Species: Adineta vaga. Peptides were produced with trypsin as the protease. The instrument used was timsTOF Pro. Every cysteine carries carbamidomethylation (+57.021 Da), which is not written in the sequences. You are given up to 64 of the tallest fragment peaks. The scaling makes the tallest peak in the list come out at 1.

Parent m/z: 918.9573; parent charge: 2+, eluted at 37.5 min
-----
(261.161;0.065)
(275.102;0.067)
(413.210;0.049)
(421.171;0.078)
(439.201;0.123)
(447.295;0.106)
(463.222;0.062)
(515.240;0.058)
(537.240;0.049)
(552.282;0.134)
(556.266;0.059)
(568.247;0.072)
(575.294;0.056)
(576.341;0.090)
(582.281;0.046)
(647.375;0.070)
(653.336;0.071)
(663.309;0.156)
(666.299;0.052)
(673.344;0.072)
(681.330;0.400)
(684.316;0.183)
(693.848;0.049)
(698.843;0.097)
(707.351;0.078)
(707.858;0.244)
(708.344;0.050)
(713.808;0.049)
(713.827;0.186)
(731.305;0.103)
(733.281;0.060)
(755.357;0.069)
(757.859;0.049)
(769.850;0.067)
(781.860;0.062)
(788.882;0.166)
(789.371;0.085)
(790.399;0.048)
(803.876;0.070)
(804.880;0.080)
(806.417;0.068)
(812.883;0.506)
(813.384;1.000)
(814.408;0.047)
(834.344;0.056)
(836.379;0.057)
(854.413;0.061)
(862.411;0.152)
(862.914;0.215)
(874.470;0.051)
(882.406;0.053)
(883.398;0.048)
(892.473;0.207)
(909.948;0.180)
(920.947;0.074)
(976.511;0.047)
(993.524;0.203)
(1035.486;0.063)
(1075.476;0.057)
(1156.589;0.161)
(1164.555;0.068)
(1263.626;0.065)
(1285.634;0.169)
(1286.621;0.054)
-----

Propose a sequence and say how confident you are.
IFYQEYTSSAAEATKK - almost certain

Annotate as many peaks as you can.
- b2, 261.161
- YQE internal, 421.171
- FYQ internal, 439.201
- y4, 447.295
- b4, 552.282
- y5, 576.341
- y6, 647.375
- a5, 653.336
- b5, 681.330
- y13-NH3^2, 698.843
- y13^2, 707.351
- y14^2, 788.882
- y15^2, 862.411
- y15^2 iso1, 862.914
- y9-H2O, 874.470
- y9, 892.473
- p-H2O^2, 909.948
- y10, 993.524
- y11, 1156.589
- y12, 1285.634

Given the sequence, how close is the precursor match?
Since the calculated m/z is 918.9543, the error works out to +3.2 ppm.

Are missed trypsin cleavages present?
1; cleavage was missed after K15.

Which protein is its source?
Adenosylmethionine decarboxylase (EDS130_LOCUS25503, A0A814WM76, Adineta ricciae), residues 190 to 205 (not unique: other genes encoding it, 2).

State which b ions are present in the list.
b2, b4 and b5.